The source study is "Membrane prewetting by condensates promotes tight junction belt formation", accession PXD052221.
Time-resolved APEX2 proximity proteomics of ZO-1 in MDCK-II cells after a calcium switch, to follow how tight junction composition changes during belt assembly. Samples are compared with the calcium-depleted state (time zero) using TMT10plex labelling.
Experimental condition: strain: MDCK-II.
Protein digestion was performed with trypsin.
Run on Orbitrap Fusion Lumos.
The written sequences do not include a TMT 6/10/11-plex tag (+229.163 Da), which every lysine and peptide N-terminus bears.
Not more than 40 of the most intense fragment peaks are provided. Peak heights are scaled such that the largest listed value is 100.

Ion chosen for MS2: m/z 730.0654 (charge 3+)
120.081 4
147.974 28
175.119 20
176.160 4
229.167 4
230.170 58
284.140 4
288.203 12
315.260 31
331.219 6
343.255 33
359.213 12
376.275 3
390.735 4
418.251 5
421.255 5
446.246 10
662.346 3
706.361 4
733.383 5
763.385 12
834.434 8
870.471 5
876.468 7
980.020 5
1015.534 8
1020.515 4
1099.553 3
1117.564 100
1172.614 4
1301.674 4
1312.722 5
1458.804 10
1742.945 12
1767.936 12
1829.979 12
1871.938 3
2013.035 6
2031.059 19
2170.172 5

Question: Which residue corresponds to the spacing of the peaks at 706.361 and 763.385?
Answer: A residue mass of 57.021, that of glycine (G), matches the observed gap of 57.024.

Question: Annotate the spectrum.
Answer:
y1 +R: 175.12
y3 +VF: 421.26
y9: 1312.72
y13: 1742.95
y14 +S: 1829.98
b1 +E: 359.21
b2 +S: 446.25
b4 +PY: 706.36
b5 +G: 763.39
b6 +L: 876.47
b12: 1767.94
a1: 331.22
a2: 418.25
imm. F: 120.08
cleaved tag: 230.17

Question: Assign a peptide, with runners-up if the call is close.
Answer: ESPYGLSFNKGEVFR
ID confidence: very strong

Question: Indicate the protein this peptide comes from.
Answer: Tight junction protein 1 (TJP1, O97758), residues 529 to 543.

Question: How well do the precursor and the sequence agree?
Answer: The error is +0.6 ppm relative to the theoretical m/z of 730.0649.

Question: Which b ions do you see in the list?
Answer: b1, b2, b4, b5, b6 and b12.